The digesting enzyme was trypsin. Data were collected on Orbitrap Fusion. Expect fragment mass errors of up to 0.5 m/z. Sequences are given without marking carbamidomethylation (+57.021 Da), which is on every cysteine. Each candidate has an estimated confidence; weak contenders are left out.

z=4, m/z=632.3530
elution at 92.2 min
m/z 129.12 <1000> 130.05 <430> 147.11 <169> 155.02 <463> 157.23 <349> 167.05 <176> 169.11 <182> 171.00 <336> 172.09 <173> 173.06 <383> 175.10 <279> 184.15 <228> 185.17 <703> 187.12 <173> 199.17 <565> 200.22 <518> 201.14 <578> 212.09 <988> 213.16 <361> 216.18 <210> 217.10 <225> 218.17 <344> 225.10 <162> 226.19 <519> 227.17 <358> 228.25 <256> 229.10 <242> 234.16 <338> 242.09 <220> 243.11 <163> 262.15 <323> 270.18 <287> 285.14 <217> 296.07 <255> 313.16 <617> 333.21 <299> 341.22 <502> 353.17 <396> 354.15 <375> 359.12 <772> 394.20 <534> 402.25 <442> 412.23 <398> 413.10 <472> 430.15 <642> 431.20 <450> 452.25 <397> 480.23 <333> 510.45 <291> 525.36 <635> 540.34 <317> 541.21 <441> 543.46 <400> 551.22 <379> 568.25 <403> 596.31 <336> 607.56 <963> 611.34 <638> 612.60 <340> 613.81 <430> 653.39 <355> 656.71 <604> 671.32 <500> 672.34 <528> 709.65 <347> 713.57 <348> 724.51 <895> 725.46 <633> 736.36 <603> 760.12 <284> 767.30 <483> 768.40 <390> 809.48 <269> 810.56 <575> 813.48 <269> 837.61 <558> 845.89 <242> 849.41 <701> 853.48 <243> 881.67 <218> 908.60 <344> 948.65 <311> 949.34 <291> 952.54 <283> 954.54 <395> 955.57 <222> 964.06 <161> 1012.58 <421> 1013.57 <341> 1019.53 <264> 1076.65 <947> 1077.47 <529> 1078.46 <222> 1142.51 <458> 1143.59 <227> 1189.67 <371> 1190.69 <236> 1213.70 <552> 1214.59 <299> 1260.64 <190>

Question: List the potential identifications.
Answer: AKPGASVLIAPNFAIGAVLSM[+15.9949]HFAK
Match confidence: almost certain, 99%

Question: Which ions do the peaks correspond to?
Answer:
ion	m/z
y1	147.11
y2	218.17
y6	736.36
y7	849.41
y8	948.65
y9	1019.53
y9++	510.45
y10	1076.65
y11	1189.67
y12	1260.64
y16++	845.89
b7	611.34
b8	724.51
b9	837.61
b10	908.60
y10 13C	1077.47